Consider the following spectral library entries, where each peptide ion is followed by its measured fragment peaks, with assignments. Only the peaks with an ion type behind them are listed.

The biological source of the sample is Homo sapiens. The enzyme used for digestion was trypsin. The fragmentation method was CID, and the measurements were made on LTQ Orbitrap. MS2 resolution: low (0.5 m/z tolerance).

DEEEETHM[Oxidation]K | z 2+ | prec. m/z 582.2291
217.2	436	a2
227.1	116	b2-H2O
245.1	199	b2
294.1	314	y2
431.5	117	y3
451.3	694	y7-H2O++
460.4	387	y7++
525.1	949	y8++
532.5	999	y4
661.5	126	y5
790.6	432	y6
919.5	498	y7
ID confidence: very strong

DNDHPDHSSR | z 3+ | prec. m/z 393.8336
202.2	30	a2
230.0	148	b2
262.2	32	y2
349.6	999	y6++
355.6	573	y9+++
409.3	149	y7-H2O++
418.4	144	y7++
475.8	254	y8++
482.3	94	b4
ID confidence: very strong

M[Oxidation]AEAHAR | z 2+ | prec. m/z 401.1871
191.0	293	a2
219.0	615	b2
245.9	341	y2
348.1	246	b3
383.4	641	y3
392.4	490	precursor-H2O++
419.1	72	b4
454.2	369	y4
556.2	182	b5
583.5	999	y5
584.4	91	y5 isotope
ID confidence: strong

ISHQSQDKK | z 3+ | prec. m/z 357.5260
110.1	45	H immonium
201.0	91	b2
233.7	78	b4++
275.3	66	y2
320.3	83	b3-H2O or y8+++
390.4	39	y3
398.9	287	b7++
435.8	274	y7++
466.5	91	b4
479.4	999	y8++
553.2	34	b5
796.5	25	b7
ID confidence: very strong